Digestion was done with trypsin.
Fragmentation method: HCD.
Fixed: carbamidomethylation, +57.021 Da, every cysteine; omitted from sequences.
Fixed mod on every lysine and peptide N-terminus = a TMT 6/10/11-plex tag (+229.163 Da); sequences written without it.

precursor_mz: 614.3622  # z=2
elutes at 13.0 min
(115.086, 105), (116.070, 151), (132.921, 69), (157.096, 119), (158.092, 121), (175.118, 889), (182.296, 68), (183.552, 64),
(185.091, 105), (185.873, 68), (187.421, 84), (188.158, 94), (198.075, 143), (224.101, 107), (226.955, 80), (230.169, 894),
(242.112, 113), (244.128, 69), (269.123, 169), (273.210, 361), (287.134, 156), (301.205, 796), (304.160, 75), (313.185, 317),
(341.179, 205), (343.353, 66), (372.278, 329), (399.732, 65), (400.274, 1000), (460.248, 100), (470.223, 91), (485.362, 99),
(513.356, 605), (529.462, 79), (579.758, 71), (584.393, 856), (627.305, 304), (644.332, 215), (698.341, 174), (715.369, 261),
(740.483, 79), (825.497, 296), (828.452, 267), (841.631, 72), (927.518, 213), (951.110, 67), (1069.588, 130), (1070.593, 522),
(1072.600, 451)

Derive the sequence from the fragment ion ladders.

Converting the precursor at m/z 614.3622 (2+) to neutral mass gives 1226.710 Da.

The y series is read from the C-terminus and starts from water plus a proton (19.018):
y1 175.118: +156.100 = R
y2 304.160: +129.042 = E
y? 460.248: +156.088 = a gap that could be R, or G + V
y? 644.332: +184.084 = a gap that could be P + S
y? 715.369: +71.037 = A
y? 828.452: +113.083 = L/I
y? 927.518: +99.066 = V
Final y -> MH+: 300.20 = A with the terminal +229.16

b-ion ladder, read starting at the N-terminus, from a single proton (1.007):
b1 301.205: +300.198 = A with the terminal +229.16
b2 400.274: +99.069 = V
b3 513.356: +113.082 = L/I
b4 584.393: +71.037 = A
b? 825.497: +241.104 = an unresolved gap
How far from the last b ion to MH+ minus water? 384.21 = an unresolved gap

Between the cleavages of b 825.497 and y 460.248, by the precursor mass: 57.02 = G
Between the cleavages of b 825.497 and y 304.160, by the precursor mass: 99.07 = V

Together the steps give AVLA<184.084>GVER, with each open stretch written as its mass. L = Leu or Ile.

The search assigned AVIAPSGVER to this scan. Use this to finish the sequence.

184.084: PS, 184.085 by calculation
Its calculated mass is 1226.719 Da, and the precursor gives 1226.710.

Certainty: 0.99
Marked peaks:
b(2)	400.274
whole tag	230.169
y(1)	175.118
b(4)	584.393
b(1)	301.205
b(3)	513.356
a(1)	273.210
a(2)	372.278
y(6)-NH3	627.305
b(7)	825.497
y(8)	828.452
y(7)	715.369
y(6)	644.332
y(9)	927.518
internal PSGV	341.179
y(7)-NH3	698.341
y(2)-NH3	287.134
y(1)-NH3	158.092
internal GV	157.096
internal PSG	242.112
internal PSG-H2O	224.101
internal PS	185.091
y(4)	460.248
a(3)	485.362
internal PSGVE	470.223
y(2)	304.160
internal SGV	244.128